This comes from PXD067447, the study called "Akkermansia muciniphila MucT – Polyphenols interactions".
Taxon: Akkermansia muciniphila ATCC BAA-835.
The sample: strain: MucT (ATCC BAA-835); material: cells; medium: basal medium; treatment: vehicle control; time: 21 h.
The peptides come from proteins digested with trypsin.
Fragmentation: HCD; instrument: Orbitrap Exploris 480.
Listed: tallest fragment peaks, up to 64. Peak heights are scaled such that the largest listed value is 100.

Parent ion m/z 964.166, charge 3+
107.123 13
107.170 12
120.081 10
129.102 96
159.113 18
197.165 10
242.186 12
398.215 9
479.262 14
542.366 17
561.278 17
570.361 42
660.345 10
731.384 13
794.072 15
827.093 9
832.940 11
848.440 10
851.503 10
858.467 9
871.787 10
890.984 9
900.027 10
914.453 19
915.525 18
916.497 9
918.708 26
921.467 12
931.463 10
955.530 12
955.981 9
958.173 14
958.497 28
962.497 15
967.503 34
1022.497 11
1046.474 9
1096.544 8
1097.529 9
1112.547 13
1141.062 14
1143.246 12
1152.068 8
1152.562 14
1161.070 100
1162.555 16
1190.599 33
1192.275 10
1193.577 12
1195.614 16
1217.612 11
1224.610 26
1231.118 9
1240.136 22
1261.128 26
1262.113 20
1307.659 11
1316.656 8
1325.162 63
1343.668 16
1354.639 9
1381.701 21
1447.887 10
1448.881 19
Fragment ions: {"967.50": "y_8", "1195.61": "y_10", "832.94": "y_14²⁺", "1112.55": "y_19²⁺", "1161.07": "y_20²⁺", "1217.61": "y_21²⁺", "1261.13": "y_22²⁺", "1325.16": "y_24²⁺", "1381.70": "y_25²⁺", "921.47": "y_25³⁺", "242.19": "b_2", "570.36": "b_6", "851.50": "b_9", "848.44": "b_16²⁺", "962.50": "b_18²⁺", "129.10": "y_1-H2O", "1152.07": "y_20-H2O²⁺", "1152.56": "y_20-NH3²⁺", "1316.66": "y_24-NH3²⁺", "542.37": "a_6", "958.17": "p-H2O³⁺", "958.50": "p-NH3³⁺", "120.08": "immonium F"}
Possible peptides: {"KIGASLPPSMEDRVVDIDLRGTFDMK": "90%"}
Chemical formula: C125H208N34O40S2; Calculated monoisotopic mass: 2889.4728 Da; Share of listed intensity explained: 51%; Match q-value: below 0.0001; Species: Akkermansia muciniphila; Order taken from the database: G3-A4, P8-S9, M10-D12, R13-D16, I17-D18, L19-K26